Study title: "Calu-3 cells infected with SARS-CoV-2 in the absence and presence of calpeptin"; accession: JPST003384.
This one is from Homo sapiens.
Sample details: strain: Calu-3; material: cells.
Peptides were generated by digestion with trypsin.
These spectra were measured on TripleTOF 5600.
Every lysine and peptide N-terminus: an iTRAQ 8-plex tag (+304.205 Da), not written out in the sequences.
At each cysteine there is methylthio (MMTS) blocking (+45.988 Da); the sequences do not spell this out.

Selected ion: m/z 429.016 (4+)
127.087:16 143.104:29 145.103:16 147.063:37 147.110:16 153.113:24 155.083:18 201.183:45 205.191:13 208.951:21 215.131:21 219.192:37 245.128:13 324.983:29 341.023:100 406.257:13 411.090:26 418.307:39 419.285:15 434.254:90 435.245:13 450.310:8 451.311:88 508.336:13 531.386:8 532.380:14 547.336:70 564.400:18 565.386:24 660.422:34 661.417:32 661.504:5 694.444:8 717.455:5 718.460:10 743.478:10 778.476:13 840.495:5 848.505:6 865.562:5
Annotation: a1 (406.26) | b1 (434.25) | y1 (451.31) | b2 (547.34) | y2 (564.40) | b3 (660.42) | b5 (848.51)
Proposed peptide: ELLTSFGPLK
Match confidence: 99%
Modifications: only the fixed ones
Chemical formula: C66[13C]14H133N17[15N]2O21
Monoisotopic mass: 1712.0334 Da
Source protein: Splicing factor U2AF 65 kDa subunit (U2AF2, P26368)
Organism: Homo sapiens
Neutral mass: 1712.035 Da
Order taken from the database: T4-S5, F6-P8